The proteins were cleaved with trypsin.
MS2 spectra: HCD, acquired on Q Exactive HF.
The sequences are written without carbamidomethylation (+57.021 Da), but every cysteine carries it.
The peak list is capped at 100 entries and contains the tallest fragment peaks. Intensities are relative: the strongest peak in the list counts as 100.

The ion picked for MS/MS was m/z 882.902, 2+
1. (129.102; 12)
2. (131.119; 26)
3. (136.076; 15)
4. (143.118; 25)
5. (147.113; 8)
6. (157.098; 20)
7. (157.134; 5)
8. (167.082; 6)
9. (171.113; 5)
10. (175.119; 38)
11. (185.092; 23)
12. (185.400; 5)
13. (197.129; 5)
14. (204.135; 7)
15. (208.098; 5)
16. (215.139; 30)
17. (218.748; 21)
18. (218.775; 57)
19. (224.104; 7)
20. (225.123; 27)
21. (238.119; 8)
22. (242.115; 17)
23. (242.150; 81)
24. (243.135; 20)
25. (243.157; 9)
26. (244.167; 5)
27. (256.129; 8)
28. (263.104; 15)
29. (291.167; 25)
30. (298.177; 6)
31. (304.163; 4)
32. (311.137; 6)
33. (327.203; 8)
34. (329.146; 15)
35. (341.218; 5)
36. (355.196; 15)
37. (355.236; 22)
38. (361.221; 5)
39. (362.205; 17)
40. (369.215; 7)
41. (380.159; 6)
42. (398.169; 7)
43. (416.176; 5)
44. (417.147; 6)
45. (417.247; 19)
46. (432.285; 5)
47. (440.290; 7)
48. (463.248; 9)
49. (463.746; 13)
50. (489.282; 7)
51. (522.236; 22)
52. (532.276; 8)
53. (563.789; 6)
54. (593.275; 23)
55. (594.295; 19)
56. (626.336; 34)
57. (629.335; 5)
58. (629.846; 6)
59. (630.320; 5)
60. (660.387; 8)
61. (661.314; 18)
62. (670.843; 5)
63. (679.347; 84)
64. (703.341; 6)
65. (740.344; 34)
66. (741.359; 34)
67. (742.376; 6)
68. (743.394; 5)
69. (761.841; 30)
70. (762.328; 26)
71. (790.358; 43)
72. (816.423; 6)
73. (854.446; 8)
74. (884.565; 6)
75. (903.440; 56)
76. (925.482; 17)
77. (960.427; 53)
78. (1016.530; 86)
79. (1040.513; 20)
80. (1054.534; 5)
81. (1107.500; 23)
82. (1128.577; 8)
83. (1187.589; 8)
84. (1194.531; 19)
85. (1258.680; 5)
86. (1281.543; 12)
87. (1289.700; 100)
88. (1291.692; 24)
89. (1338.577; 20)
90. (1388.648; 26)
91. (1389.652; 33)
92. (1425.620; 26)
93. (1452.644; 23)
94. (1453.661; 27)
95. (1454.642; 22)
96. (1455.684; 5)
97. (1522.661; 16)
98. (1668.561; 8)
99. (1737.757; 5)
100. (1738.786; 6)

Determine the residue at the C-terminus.
Residue: lysine (K).

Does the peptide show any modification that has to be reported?
No modification to report.

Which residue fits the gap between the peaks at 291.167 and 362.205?
The residue matching the gap of 71.038 is alanine (A), residue mass 71.037.

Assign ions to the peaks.
- y9, 960.427
- y7, 740.344
- y15++, 761.841
- a2, 215.139
- b2-H2O, 225.123
- y14, 1425.620
- y3, 291.167
- y10, 1107.500
- y6, 593.275
- y5, 522.236
- y13, 1338.577
- b2, 243.135
- y11, 1194.531
- int PSG, 242.115
- y4, 362.205
- y15, 1522.661
- int PSGS, 329.146
- imm(Y), 136.076
- y1-H2O, 129.102
- y1, 147.113
- y2, 204.135
- int PSG-H2O, 224.104
- int PSGSS, 416.176

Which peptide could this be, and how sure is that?
IEPSGSSFGYFACASGK
Confidence in the match: confident
Other contenders: none found

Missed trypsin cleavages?
The peptide contains none.

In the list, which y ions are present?
y1, y2, y3, y4, y5, y6, y7, y9, y10, y11, y13, y14 and y15.